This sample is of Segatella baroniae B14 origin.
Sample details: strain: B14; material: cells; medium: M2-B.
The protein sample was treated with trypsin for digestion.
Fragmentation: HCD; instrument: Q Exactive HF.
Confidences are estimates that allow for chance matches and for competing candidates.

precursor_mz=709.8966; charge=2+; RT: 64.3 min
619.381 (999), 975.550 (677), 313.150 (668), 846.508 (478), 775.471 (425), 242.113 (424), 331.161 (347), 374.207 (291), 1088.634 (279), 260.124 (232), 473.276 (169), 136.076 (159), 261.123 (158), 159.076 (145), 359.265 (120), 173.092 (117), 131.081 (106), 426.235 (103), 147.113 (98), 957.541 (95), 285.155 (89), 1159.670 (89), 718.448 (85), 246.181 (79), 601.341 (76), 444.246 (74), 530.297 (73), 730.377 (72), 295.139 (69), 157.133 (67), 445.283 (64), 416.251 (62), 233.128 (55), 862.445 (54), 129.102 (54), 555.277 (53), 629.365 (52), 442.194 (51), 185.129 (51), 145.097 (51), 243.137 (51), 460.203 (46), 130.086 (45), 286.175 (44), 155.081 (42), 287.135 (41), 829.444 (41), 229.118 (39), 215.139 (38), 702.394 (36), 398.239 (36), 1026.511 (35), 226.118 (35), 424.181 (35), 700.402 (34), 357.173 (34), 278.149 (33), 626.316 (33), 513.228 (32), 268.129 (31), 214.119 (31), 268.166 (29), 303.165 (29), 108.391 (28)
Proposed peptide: SATAIEAGVPYLVK
P(correct): 99%
Other candidates: none found
Chemical formula: C65H107N15O20 | Calculated mass: 1417.7817 Da | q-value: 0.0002 | Species: Segatella baroniae | Measured neutral mass: 1417.779 Da
What each peak is:
* 619.381 = y5
* 975.550 = y9
* 313.150 = b4-H2O
* 846.508 = y8
* 775.471 = y7
* 242.113 = b3-H2O
* 331.161 = b4
* 374.207 = int PYL
* 1088.634 = y10
* 260.124 = b3
* 473.276 = int VPYL
* 136.076 = immonium Y
* 261.123 = int PY
* 159.076 = b2
* 359.265 = y3
* 173.092 = int AT
* 131.081 = a2
* 426.235 = b5-H2O
* 147.113 = y1
* 957.541 = y9-H2O
* 1159.670 = y11
* 718.448 = y6
* 246.181 = y2
* 444.246 = b5
* 157.133 = int AI-CO
* 416.251 = a5
* 233.128 = int PY-CO
* 129.102 = y1-H2O
* 555.277 = b6-H2O
* 185.129 = int AI
* 145.097 = int AT-CO
* 130.086 = y1-NH3
* 286.175 = int TAI
* 155.081 = int AT-H2O
* 626.316 = b7-H2O
* 268.166 = int TAI-H2O
* 303.165 = a4